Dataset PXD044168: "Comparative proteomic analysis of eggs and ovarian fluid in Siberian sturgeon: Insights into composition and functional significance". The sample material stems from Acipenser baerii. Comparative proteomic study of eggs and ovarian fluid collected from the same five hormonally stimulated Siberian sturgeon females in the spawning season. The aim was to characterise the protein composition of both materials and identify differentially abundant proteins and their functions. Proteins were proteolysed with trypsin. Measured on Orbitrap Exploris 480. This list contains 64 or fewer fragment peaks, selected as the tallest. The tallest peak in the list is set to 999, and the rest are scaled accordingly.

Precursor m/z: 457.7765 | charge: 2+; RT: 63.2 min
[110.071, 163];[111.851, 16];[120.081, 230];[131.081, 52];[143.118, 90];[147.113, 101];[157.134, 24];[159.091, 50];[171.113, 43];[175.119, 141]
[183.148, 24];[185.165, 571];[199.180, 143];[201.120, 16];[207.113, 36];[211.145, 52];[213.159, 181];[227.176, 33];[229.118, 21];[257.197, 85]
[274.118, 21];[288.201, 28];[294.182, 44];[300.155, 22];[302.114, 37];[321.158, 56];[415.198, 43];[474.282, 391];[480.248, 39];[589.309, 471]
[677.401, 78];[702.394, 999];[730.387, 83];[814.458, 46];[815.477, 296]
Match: VLIDWIR
Conf.: very strong, 99%
Theoretical neutral mass: 913.5385 Da
Matched intensity: 72%
Neutral mass: 913.538 Da
Fragment annotation:
702.394 y5
185.165 a2
589.309 y4
474.282 y3
815.477 y6
213.159 b2
199.180 int LI-CO
175.119 y1
159.091 W immonium
415.198 int IDW
302.114 int DW
227.176 int LI
288.201 y2
229.118 int ID
274.118 int DW-CO